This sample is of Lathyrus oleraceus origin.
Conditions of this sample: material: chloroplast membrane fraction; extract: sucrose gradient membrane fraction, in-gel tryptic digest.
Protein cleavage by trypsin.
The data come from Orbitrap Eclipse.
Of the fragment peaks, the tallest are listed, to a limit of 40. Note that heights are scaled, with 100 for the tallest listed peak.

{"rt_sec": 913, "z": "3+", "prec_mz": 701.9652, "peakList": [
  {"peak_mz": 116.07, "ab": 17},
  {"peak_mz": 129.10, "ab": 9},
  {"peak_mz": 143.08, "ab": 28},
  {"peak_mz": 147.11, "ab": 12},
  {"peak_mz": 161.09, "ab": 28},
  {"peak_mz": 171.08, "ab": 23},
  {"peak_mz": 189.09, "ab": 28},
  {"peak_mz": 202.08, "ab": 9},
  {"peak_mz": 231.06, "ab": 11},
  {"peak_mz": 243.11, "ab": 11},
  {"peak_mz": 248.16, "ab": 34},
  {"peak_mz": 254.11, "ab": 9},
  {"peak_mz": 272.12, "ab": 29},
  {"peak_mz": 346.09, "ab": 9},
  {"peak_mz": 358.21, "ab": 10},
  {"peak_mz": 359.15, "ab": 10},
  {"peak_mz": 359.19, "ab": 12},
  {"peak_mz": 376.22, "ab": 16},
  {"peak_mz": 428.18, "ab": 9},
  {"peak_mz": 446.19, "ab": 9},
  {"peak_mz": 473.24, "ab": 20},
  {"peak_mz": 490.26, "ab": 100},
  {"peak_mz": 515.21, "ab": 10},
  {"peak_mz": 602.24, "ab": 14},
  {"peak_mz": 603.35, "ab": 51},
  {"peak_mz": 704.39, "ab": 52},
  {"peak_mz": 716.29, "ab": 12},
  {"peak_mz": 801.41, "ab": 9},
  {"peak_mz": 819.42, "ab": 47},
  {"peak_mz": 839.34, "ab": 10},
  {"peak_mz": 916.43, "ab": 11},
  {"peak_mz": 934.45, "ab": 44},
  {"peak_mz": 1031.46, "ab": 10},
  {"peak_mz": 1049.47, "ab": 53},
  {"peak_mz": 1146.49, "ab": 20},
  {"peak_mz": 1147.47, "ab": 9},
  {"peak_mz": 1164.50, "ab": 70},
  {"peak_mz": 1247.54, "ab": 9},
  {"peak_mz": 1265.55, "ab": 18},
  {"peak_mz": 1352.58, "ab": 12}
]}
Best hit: STTSSSSNSTDDDDTINQTK
Conf.: near certain, 99%
Mods: none; Elemental formula: C79H130N24O43; Bond coverage: 13 of 19; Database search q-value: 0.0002; From protein: Uncharacterized protein (KIW84_070030, A0A9D4ZRL5); Species: Pisum sativum; Order taken from the database: S1-T2, T3-N8
Labelled peaks:
y1: 147.11
y2: 248.16
y3: 376.22
y4: 490.26
y5: 603.35
y6: 704.39
y7: 819.42
y8: 934.45
y9: 1049.47
y10: 1164.50
y11: 1265.55
y12: 1352.58
b2: 189.09
b9: 839.34
y1-H2O: 129.10
y2-NH3^2: 116.07
y3-H2O: 358.21
y3-NH3: 359.19
y4-NH3: 473.24
y7-H2O: 801.41
y9-H2O: 1031.46
y10-H2O: 1146.49
y10-NH3: 1147.47
y11-H2O: 1247.54
b2-H2O: 171.08
b3-H2O: 272.12
b4-H2O: 359.15
b5-H2O: 446.19
a2: 161.09
int SN: 202.08
int DD: 231.06
int NQ: 243.11
int DDD: 346.09